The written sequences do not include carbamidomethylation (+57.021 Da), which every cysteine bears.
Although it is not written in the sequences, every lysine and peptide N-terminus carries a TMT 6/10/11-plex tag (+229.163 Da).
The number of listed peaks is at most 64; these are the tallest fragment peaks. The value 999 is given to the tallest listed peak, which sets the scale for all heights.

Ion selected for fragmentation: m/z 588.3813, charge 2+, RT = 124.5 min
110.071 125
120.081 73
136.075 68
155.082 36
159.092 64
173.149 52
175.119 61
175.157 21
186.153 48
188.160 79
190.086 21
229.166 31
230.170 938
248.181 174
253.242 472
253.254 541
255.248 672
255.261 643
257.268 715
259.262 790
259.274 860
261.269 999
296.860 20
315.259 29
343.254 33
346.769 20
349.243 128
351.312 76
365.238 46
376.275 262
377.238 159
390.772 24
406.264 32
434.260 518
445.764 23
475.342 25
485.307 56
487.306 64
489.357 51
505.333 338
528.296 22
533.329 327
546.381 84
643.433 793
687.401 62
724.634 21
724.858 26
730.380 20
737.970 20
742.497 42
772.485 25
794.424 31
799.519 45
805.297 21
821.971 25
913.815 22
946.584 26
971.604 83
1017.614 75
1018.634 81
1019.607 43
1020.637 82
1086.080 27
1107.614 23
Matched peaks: {"230.17": "cleaved tag", "643.43": "y(4)+", "434.26": "b(2)+", "505.33": "a(3)+", "533.33": "b(3)+", "376.28": "y(1)+", "377.24": "b(1)+", "349.24": "a(1)+", "546.38": "y(3)+", "120.08": "immonium F", "687.40": "b(5)+", "489.36": "y(2)+", "799.52": "y(6)+", "742.50": "y(5)+", "406.26": "a(2)+"}
Assignment: FGVPGLK [99%]
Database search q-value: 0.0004
Protein: 4-hydroxy-2-oxoglutarate aldolase, mitochondrial (MGAL_10B085521, A0A8B6FW84)
Location: 163-169
Species: Mytilus galloprovincialis
Measured neutral mass: 1174.748 Da
Order not fixed by the main ion series: none

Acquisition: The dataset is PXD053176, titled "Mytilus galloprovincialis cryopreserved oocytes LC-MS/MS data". Origin (species): Mytilus galloprovincialis. Sample conditions: material: oocytes; multiplexed conditions: seawater control, DMSO 1.5 M, ethylene glycol 1.5 M, each cryoprotectant with flash freezing or monitored slow freezing; fraction: 8. Proteins were digested with trypsin. The data come from LTQ Orbitrap Elite.